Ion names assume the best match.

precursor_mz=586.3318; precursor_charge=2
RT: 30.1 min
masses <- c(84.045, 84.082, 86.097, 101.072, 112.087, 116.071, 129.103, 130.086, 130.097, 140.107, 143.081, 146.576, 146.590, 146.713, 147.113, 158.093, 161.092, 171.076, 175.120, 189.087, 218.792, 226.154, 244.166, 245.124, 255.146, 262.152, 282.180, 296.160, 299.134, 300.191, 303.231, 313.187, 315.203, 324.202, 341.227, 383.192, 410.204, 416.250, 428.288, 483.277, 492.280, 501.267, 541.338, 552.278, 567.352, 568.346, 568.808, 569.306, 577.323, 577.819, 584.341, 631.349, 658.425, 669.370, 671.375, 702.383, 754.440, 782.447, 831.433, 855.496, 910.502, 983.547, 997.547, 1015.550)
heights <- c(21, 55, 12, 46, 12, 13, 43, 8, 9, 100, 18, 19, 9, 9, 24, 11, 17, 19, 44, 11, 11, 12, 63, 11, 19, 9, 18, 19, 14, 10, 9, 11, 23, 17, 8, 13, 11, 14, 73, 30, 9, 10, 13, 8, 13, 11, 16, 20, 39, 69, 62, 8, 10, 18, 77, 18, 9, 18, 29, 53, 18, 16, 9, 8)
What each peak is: imm. E-H2O 84.045 | imm. L/I 86.097 | imm. Q 101.072 | imm. R-NH3 112.087 | y(1)-NH3+ 158.093 | y(1)+ 175.120 | y(2)-NH3+ 245.124 | y(2)+ 262.152 | internal AQL 313.187 | b(2)-NH3+ 324.202 | b(2)+ 341.227 | precursor-H2O++ 577.323 | precursor-NH3++ 577.819 | y(5)+ 631.349 | b(5)+ 669.370 | y(6)+ 702.383 | b(6)+ 782.447 | y(7)+ 831.433 | b(7)+ 910.502 | b(8)+ 997.547
Match: K[+56.0262]REAQLQSR
How sure: medium, 80%
Precursor neutral mass: 1170.649 Da

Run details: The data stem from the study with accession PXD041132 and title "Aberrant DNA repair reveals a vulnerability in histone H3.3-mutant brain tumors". The analysed material came from Homo sapiens. Experimental condition: strain: U2OS; material: cells (histone gel bands from total extract). Protease: trypsin. Instrument = Q Exactive HF; fragmentation = HCD.